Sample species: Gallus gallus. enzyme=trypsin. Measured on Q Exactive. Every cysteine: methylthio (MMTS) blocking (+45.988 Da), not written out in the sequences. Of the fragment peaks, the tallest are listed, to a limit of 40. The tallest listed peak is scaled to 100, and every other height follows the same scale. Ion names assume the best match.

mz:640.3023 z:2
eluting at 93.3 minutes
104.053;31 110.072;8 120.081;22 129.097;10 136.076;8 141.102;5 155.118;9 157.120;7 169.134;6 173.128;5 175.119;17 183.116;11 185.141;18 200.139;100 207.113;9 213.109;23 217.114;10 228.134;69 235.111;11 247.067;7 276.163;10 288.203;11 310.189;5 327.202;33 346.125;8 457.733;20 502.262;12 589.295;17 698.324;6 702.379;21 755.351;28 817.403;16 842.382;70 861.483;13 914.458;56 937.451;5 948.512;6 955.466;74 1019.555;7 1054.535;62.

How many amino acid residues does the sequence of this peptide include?
11 residues in total.

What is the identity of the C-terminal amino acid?
Arginine (R)

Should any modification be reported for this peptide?
No modifications to list.

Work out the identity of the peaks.
* 175.119 = y1
* 276.163 = y2
* 502.262 = y4
* 589.295 = y5
* 702.379 = y6
* 817.403 = y7
* 914.458 = y8
* 457.733 = y8++
* 235.111 = b2
* 207.113 = a2
* 104.053 = Imm-M
* 120.081 = Imm-F

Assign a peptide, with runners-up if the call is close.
{"FSMPDISPETR": "firm"}

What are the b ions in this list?
b2.

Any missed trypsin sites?
No site was missed.

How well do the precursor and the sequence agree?
theoretical_mz=640.3030; error=-1.1 ppm.

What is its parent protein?
Tensin-1 (TNS1, Q04205), residues 1449 to 1459 (other genes whose proteins hold it: 5).